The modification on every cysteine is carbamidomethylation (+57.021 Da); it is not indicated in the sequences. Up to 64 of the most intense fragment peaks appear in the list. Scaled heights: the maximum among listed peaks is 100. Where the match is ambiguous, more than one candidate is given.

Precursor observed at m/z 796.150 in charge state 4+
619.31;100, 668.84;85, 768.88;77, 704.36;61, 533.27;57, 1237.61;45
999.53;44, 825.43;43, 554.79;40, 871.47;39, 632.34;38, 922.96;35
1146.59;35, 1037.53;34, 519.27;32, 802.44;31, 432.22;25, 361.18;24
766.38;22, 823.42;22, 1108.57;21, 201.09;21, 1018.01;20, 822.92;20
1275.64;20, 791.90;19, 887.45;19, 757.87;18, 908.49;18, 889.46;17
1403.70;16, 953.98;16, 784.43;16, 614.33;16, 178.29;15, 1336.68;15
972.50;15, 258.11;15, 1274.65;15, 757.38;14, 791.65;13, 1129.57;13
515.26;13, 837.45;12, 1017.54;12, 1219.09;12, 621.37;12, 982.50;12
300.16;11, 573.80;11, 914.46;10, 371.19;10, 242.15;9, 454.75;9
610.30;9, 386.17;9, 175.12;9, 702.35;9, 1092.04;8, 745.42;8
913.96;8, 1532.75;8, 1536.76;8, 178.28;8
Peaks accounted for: 175.12 (y1) | 201.09 (EA internal) | 242.15 (IQ internal) | 258.11 (QE internal) | 300.16 (AEV internal) | 361.18 (y3) | 371.19 (EIQ internal) | 386.17 (QEQ internal) | 432.22 (y4) | 454.75 (b8^2) | 515.26 (y5-18) | 519.27 (b9^2) | 533.27 (y5) | 554.79 (b10^2) | 610.30 (b11-18^2) | 614.33 (y6-18) | 619.31 (b11^2) | 621.37 (b5) | 632.34 (y6) | 668.84 (b12^2) | 704.36 (b13^2) | 745.42 (y7) | 757.87 (y14-18^2) | 768.88 (b14^2) | 784.43 (y8-18) | 791.65 (p-18^4) | 791.90 (p-17^4) | 802.44 (y8) | 823.42 (y15^2) | 825.43 (b15^2) | 837.45 (b7) | 871.47 (y9-18) | 908.49 (b8) | 914.46 (y17-18^2) | 953.98 (b17^2) | 982.50 (y10-18) | 1018.01 (b18^2) | 1037.53 (b9) | 1108.57 (b10) | 1129.57 (y11-18) | 1219.09 (b22^2) | 1237.61 (b11) | 1275.64 (y12) | 1336.68 (b12) | 1536.76 (b14)
Best hit: KHEIISEAEAEVAEIQEQFQ(-17.03)SGLVTAGER
P(correct): 50%
Alternative assignments: KHEIISEAEAEVAEIQEQ(-17.03)FQSGLVTAGER (prob. 20%)

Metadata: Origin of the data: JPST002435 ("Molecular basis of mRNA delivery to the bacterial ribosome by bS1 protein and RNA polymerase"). This one is from Escherichia coli. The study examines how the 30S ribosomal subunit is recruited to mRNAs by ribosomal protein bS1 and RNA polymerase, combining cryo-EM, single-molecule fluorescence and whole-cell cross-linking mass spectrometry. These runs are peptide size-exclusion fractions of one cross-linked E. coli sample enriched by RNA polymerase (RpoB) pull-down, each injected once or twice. The sample was digested using trypsin. Fragment spectra were generated by HCD and measured on Orbitrap Fusion Lumos.